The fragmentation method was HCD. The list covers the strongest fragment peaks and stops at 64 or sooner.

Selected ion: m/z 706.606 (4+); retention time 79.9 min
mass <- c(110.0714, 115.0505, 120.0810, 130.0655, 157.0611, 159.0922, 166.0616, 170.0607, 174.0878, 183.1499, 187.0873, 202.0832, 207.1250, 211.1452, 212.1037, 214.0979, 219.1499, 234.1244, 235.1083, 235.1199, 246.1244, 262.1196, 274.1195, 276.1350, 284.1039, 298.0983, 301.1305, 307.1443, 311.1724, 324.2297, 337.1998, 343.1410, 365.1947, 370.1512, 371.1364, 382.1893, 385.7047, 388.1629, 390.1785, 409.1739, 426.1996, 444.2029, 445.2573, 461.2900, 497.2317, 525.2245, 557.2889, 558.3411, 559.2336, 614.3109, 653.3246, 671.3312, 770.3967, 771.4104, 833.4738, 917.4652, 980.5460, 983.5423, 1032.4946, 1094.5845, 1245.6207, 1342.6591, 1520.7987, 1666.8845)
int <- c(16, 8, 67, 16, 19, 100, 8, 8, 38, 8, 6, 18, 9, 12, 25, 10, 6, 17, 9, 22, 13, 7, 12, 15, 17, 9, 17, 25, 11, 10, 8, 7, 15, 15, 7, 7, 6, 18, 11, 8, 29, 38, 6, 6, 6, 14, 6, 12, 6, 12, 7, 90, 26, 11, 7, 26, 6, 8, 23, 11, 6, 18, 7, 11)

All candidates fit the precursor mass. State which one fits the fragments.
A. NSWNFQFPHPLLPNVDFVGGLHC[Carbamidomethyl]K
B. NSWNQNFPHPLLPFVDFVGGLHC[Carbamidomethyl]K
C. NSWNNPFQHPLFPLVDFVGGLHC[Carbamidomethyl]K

Final answer: A, NSWNFQFPHPLLPNVDFVGGLHC[Carbamidomethyl]K. Counting the matched b and y ions gives 13 for A, 11 for B and 11 for C.

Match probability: 0.99
Peak identities: 110.0714 Imm-H | 115.0505 GG internal | 120.0810 Imm-F | 159.0922 Imm-W | 174.0878 a2 | 183.1499 PL-CO internal | 202.0832 b2 | 207.1250 PH-CO internal | 211.1452 PL internal | 212.1037 PN internal | 234.1244 NF-CO internal | 235.1199 PH internal | 246.1244 SW-CO internal | 262.1196 NF internal | 274.1195 SW internal | 276.1350 FQ internal | 298.0983 HC[Carbamidomethyl] internal | 301.1305 WN internal | 307.1443 y2 | 311.1724 PNV internal | 324.2297 PLL internal | 365.1947 GGLH internal | 370.1512 b3-H2O | 371.1364 b3-NH3 | 382.1893 FPH internal | 385.7047 y7²⁺ | 388.1629 b3 | 390.1785 NFQ internal | 426.1996 PNVD internal | 444.2029 y3 | 445.2573 PHPL internal | 461.2900 HPLL internal | 557.2889 y4 | 558.3411 PHPLL internal | 614.3109 y5 | 671.3312 y6 | 770.3967 y7 | 917.4652 y8 | 1032.4946 y9 | 1245.6207 y11 | 1342.6591 y12